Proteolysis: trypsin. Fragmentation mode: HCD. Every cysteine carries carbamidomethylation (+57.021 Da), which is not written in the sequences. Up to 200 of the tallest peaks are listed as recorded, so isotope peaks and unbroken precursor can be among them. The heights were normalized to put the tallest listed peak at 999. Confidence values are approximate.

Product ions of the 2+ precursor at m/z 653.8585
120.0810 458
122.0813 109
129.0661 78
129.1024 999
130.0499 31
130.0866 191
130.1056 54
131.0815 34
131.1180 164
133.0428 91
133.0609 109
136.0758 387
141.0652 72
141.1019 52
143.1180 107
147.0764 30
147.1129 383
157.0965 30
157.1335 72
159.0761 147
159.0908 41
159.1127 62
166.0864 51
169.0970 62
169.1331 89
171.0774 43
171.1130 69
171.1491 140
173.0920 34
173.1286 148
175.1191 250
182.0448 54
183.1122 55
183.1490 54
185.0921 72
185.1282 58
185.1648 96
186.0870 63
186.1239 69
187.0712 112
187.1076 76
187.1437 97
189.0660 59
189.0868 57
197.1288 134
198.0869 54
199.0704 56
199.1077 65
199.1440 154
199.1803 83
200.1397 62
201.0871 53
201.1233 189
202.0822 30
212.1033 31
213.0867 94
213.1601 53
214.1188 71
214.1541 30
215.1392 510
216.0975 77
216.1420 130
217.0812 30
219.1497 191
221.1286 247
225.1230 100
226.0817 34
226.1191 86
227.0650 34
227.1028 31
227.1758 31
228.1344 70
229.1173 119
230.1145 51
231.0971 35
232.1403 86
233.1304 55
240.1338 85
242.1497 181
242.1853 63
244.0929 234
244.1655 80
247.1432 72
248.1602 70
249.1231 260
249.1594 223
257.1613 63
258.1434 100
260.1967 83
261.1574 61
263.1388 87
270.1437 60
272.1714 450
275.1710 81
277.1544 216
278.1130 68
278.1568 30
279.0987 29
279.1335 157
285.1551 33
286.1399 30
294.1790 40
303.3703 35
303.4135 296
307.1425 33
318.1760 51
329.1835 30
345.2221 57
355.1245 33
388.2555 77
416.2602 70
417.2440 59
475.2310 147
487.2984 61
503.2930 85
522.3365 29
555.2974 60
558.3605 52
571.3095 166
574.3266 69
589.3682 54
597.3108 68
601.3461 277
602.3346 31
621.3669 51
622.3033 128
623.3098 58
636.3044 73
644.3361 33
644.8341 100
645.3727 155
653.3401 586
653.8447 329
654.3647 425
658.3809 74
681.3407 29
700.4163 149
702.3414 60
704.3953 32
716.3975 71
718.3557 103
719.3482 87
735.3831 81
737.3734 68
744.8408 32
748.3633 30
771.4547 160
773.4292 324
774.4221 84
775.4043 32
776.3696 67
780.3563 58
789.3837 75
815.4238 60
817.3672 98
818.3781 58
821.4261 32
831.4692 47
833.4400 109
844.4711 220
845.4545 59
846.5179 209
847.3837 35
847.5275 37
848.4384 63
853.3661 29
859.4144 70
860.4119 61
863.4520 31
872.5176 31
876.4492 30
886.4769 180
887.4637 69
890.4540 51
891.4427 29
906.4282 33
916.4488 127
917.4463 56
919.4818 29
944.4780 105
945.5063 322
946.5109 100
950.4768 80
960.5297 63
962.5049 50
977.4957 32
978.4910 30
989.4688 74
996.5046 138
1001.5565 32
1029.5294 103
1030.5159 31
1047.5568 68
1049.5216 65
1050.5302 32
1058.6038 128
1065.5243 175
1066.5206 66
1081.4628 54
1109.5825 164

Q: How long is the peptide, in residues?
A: Length: 14 residues.

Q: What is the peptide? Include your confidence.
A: TFLTAGAAAGTVAR
P(correct): 99%

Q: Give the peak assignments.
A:
120.0810,F immonium
175.1191,y1
221.1286,a2
249.1231,b2
345.2221,y3
503.2930,y5
574.3266,y6
644.3361,b7-H2O
645.3727,y7
716.3975,y8
773.4292,y9
844.4711,y10
944.4780,b11-H2O
945.5063,y11
946.5109,y11 iso1
962.5049,b11
1058.6038,y12
Apparently also in the isolation window: LQDQLDDEEDAKVALQK (3+, m/z 653.33): y1 147.1129, b2 242.1497, y2 275.1710, y3 388.2555, y5 558.3605, y8 872.5176, y9 1001.5565